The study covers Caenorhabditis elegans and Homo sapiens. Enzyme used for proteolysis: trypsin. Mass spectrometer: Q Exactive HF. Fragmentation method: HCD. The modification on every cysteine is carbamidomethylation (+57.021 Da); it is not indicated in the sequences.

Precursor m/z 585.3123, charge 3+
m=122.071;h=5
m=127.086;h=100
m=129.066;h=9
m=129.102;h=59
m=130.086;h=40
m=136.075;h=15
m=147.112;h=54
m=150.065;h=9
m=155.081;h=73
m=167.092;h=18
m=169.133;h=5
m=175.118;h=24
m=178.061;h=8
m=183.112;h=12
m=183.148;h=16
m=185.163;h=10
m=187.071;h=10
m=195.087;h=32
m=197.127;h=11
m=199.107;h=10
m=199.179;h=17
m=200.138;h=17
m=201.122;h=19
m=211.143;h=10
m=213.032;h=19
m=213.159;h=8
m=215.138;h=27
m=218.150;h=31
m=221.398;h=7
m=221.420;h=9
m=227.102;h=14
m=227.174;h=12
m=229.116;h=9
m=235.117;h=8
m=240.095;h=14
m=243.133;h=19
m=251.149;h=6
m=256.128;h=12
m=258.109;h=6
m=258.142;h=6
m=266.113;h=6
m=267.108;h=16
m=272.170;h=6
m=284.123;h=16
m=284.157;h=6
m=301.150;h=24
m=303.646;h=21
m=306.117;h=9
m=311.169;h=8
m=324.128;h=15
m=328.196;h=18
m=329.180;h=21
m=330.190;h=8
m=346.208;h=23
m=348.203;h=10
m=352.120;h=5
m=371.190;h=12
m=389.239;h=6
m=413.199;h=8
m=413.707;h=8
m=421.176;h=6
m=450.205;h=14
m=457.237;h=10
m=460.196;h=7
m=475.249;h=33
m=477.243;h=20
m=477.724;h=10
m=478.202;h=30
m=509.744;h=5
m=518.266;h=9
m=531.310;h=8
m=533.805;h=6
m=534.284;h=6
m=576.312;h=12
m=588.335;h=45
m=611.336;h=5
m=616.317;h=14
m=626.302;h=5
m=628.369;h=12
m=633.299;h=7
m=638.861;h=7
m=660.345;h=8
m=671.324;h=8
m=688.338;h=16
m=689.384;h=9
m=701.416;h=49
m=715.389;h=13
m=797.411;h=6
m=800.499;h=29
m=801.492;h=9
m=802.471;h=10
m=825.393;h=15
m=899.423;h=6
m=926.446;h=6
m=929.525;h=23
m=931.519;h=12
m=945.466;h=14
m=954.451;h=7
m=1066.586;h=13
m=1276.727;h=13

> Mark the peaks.
127.086 a_2
129.102 y_1-H2O
130.086 y_1-NH3
147.112 y_1
155.081 b_2
167.092 GH-CO internal
183.148 PL-CO internal
185.163 VL-CO internal
187.071 EG internal
195.087 GH internal
199.107 PE-CO internal
199.179 LL-CO internal
200.138 y_2-H2O
201.122 y_2-NH3
211.143 PL internal
213.159 VL internal
215.138 LE-CO internal
218.150 y_2
227.102 PE internal
227.174 LL internal
229.116 EV internal
235.117 HP internal
240.095 EQ-H2O internal
243.133 LE internal
251.149 LH internal
256.128 a_3
258.109 EQ internal
266.113 b_3-H2O
267.108 HE internal
284.123 b_3
306.117 EGH-H2O internal
324.128 EGH internal
328.196 y_3-H2O
329.180 y_3-NH3
346.208 y_3
348.203 HPL internal
371.190 LEQ internal
413.199 b_8 2+
450.205 a_5
457.237 y_4-H2O
460.196 b_5-H2O
475.249 y_4
477.243 PLHE internal
477.724 b_9 2+
478.202 b_5
576.312 PLHEV internal
588.335 y_5
638.861 y_11 2+
660.345 a_7
688.338 b_7
701.416 y_6
825.393 b_8
926.446 a_9
929.525 y_8
954.451 b_9
1066.586 y_9
1276.727 y_11

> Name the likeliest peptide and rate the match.
GPEGHPLHEVLLEQAK 99%

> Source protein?
Complex I intermediate-associated protein 30, mitochondrial (NDUFAF1, Q9Y375, Homo sapiens), residues 107 to 122.

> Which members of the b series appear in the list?
b2, b3, b5, b7, b8 and b9.